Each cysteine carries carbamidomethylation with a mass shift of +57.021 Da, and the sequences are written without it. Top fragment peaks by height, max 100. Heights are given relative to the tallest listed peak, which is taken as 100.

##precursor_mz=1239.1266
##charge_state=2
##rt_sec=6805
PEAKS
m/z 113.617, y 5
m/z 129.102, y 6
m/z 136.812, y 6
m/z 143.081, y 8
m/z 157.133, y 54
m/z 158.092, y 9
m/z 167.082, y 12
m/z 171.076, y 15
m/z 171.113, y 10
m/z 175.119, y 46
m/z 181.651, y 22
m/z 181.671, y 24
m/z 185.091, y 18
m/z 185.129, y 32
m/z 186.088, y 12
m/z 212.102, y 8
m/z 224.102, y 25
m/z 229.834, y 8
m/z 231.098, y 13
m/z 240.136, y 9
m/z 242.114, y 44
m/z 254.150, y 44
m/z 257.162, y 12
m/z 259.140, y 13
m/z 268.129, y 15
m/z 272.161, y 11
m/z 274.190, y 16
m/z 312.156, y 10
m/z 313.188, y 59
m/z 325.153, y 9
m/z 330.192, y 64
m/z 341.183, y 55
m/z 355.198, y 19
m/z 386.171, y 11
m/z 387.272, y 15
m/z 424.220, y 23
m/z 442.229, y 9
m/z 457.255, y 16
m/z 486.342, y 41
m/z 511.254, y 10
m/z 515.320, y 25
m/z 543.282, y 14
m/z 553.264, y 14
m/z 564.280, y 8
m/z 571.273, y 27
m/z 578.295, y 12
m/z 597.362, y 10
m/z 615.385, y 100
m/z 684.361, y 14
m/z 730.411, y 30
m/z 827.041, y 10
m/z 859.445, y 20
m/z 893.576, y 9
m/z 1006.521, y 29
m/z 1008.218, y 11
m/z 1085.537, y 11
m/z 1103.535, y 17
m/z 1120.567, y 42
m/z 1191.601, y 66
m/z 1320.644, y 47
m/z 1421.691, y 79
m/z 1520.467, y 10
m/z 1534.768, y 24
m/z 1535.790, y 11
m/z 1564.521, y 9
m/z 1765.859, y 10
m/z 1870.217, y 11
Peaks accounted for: 157.13 (a2); 158.09 (y1-NH3); 167.08 (PS-H2O internal); 175.12 (y1); 185.09 (PS internal); 185.13 (b2); 186.09 (AN internal); 224.10 (PSG-H2O internal); 231.10 (TE internal); 242.11 (PSG internal); 254.15 (b3-H2O); 257.16 (y2-NH3); 272.16 (b3); 274.19 (y2); 341.18 (PSGV internal); 355.20 (b4-H2O); 387.27 (y3); 442.23 (PSGVT internal); 486.34 (y4); 571.27 (PSGVTE internal); 615.39 (y5); 730.41 (y6); 859.45 (y7); 1006.52 (y8); 1120.57 (y9); 1191.60 (y10); 1320.64 (y11); 1421.69 (y12); 1534.77 (y13)
Candidates:
- ALSTPSGVTEITEANFEDEVIVR [99%]
Modifications: none
Protein match: Uncharacterized protein Rv1324 (Rv1324, P9WG61)
Location: 38-60
Neutral mass: 2476.239 Da
Residues whose order the peaks leave open: A1-L2, T4-E10

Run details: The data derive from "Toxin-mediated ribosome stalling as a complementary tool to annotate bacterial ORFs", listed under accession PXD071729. Sample from Mycobacterium tuberculosis H37Rv. Cleaved with trypsin. MS used: Orbitrap Eclipse.